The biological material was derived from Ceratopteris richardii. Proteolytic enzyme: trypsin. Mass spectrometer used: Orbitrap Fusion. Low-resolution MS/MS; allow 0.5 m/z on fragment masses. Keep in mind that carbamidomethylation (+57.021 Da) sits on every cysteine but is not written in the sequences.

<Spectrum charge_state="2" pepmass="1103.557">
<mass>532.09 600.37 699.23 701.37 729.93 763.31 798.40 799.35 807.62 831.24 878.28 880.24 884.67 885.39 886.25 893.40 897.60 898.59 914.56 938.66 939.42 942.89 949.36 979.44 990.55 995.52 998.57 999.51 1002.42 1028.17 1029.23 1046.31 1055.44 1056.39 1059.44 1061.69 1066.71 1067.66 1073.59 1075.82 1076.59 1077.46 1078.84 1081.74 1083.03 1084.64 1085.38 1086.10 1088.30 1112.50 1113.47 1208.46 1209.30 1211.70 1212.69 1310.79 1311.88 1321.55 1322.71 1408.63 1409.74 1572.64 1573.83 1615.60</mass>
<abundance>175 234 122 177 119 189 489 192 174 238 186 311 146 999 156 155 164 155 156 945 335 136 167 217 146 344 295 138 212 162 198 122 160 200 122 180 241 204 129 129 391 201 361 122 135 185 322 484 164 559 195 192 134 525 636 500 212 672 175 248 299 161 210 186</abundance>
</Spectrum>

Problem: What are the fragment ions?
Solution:
y(6)	600.37
y(7)	701.37
y(8)	798.40
y(8) 13C	799.35
b(8)-H2O	878.28
y(9)	885.39
y(9) 13C	886.25
b(9)	995.52
y(10)	998.57
y(10) 13C	999.51
y(21)²⁺	1046.31
y(11)	1055.44
b(10)-H2O	1076.59
y(12)	1112.50
y(12) 13C	1113.47
b(12)	1208.46
b(12) 13C	1209.30
y(13)	1211.70
y(14)	1310.79
y(14) 13C	1311.88
b(13)	1321.55
b(13) 13C	1322.71
b(14)	1408.63
y(15)	1409.74
y(16)	1572.64

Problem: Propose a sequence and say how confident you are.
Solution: DSPNGYYVVVGGISPTPLGEGK (0.99)

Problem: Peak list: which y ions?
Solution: y6, y7, y8, y9, y10, y11, y12, y13, y14, y15, y16 and y21.